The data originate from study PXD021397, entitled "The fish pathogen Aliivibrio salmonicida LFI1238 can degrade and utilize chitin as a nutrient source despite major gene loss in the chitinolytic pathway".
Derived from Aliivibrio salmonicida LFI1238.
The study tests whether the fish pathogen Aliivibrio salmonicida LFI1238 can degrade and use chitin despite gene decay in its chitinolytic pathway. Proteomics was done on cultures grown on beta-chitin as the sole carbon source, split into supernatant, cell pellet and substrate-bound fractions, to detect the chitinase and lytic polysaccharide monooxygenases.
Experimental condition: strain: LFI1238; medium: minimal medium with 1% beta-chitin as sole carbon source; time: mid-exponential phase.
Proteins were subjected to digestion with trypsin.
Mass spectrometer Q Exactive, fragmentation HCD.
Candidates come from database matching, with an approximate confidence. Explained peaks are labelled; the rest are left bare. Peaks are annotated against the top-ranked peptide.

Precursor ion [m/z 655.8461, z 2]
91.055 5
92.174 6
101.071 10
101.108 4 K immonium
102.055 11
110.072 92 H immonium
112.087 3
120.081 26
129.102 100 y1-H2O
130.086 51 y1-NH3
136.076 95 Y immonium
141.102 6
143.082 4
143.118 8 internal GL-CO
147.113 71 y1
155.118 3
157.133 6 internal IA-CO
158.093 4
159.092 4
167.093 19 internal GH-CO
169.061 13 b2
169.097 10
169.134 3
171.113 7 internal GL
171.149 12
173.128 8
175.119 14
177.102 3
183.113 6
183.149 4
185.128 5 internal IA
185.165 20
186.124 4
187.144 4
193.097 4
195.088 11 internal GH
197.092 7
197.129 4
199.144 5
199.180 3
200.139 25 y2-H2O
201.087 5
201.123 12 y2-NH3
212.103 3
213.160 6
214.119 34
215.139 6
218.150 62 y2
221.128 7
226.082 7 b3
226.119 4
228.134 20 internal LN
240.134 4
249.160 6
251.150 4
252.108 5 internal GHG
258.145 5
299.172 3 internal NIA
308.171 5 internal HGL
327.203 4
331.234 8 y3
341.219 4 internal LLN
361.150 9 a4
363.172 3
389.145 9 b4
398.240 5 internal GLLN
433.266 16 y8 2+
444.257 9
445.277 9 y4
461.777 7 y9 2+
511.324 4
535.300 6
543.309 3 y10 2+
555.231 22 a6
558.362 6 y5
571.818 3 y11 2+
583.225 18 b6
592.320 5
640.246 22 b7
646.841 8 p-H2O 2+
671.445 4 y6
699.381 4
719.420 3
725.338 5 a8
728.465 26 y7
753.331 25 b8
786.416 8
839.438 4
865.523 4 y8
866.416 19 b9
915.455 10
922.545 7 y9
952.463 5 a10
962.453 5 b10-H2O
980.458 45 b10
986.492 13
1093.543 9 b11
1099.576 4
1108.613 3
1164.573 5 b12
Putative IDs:
1. AN[Ammonia-loss]GYGHGLLNIAK | 75%
Measured neutral mass: 1309.678 Da